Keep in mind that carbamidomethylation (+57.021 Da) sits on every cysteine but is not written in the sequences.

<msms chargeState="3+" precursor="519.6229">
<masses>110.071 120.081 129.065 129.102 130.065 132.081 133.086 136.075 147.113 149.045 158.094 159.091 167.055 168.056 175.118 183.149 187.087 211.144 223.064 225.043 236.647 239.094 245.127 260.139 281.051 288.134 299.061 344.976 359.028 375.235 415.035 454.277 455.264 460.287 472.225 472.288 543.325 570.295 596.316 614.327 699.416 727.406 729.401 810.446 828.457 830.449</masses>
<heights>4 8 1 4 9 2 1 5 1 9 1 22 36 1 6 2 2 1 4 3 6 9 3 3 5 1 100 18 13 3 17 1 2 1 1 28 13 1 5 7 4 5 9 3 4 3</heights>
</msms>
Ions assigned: 175.118 = y1 +R, 375.235 = y3 +LS, 472.288 = y4 +P, 236.647 = y4++, 543.325 = y5 +A, 729.401 = y6 +W, 830.449 = y7 +T, 614.327 = b5, 727.406 = b6 +I, 828.457 = b7 +T, 158.094 = y1-NH3, 245.127 = y2-NH3, 454.277 = y4-H2O, 455.264 = y4-NH3, 596.316 = b5-H2O, 810.446 = b7-H2O, 699.416 = a6, 159.091 = imm W
Interpretation: NRELTITWAPLSR
Match confidence: confident
Modifications: none; Theoretical neutral mass: 1555.8471 Da; Mass error: -0.1 ppm; Explained intensity: 32%; Cleavages seen: 7 of 12; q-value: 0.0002; From protein: Contactin-1 (CNTN1, Q12860); Measured neutral mass: 1555.847 Da; Stretches of unproven order: N1-T5, L11-S12

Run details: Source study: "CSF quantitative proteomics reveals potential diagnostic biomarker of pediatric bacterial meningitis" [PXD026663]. Biological source: Homo sapiens. Label-free proteomics of cerebrospinal fluid from children with bacterial meningitis, viral meningitis and non-infected hospital controls. The aim is to find proteins that distinguish bacterial meningitis from the other groups as diagnostic biomarkers. Recorded for this sample: material: cerebrospinal fluid. Peptides were produced with trypsin as the protease. Run on Q Exactive. Multiply charged fragments may be listed at their singly charged m/z, since the data were charge-deconvoluted.